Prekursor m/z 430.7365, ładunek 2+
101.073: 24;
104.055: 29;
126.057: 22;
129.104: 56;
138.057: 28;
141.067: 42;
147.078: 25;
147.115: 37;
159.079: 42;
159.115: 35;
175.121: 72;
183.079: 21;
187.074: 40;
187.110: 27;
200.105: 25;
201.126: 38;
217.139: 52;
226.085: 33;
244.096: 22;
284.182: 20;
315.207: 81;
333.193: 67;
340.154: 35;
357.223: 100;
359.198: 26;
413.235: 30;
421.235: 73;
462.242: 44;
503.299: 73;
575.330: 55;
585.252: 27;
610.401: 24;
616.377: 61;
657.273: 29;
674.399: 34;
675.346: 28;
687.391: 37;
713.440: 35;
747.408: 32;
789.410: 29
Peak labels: 147.115 is y1 | 315.207 is y3 | 462.242 is y4 | 575.330 is y5 | 674.399 is y6 | 187.074 is b2 | 129.104 is y1-H2O | 201.126 is y2-NH3 | 610.401 is y6-CH4SO | 159.079 is a2 | 104.055 is imm. M
Candidates, best first:
  ADVIM(ox)PAK [0.99]
Modifications: oxidation on M5
Calculated mass: 859.4473 Da
Precursor mass error: +12.9 ppm
Bonds covered: 5 of 7
Precursor neutral mass: 859.458 Da

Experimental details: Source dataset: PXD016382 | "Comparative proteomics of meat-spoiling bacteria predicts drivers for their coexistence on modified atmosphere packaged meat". The sample: material: bacterial cells; medium: meat simulation medium; time: exponential growth phase. For digestion, trypsin was used. Instrument and fragmentation method: Q Exactive HF-X, HCD.